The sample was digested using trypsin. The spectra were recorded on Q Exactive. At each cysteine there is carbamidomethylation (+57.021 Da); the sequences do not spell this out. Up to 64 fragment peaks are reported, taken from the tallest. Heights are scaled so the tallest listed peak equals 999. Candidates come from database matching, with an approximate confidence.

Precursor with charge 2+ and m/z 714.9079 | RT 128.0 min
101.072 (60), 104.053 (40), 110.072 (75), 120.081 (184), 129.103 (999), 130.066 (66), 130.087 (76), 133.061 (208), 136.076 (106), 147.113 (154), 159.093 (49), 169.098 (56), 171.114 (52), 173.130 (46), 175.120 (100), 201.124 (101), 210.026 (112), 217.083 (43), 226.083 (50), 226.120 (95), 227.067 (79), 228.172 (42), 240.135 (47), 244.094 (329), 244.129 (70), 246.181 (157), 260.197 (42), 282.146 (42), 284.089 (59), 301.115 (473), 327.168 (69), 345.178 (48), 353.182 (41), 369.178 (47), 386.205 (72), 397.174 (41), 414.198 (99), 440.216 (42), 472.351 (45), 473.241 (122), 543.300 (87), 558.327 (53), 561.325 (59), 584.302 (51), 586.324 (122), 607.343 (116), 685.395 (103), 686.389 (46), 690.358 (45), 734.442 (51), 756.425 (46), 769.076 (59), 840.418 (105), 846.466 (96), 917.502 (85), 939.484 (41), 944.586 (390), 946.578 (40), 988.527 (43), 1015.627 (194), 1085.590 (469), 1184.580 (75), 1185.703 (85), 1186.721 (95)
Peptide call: DQGLAPLFDLVLK
Reliability: firm, 99%
Share of listed intensity explained: 52%
Bond coverage: 8 of 12
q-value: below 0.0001
Observed mass: 1427.801 Da
Order not shown by the fragments: D1-Q2, P6-L7, F8-D9, L10-V11
Assigned peaks:
| m/z | ion |
|---|---|
| 129.103 | y1-H2O |
| 301.115 | b3 |
| 944.586 | y8 |
| 244.094 | b2 |
| 1015.627 | y9 |
| 120.081 | F immonium |
| 147.113 | y1 |
| 586.324 | internal PLFDL |
| 473.241 | internal PLFD |
| 685.395 | internal PLFDLV |
| 414.198 | b4 |
| 227.067 | b2-NH3 |
| 130.087 | y1-NH3 |
| 386.205 | a4 |
| 101.072 | Q immonium |
| 284.089 | b3-NH3 |
| 734.442 | y6 |
| 226.083 | b2-H2O |
| 472.351 | y4 |
| 260.197 | y2 |
| 397.174 | b4-NH3 |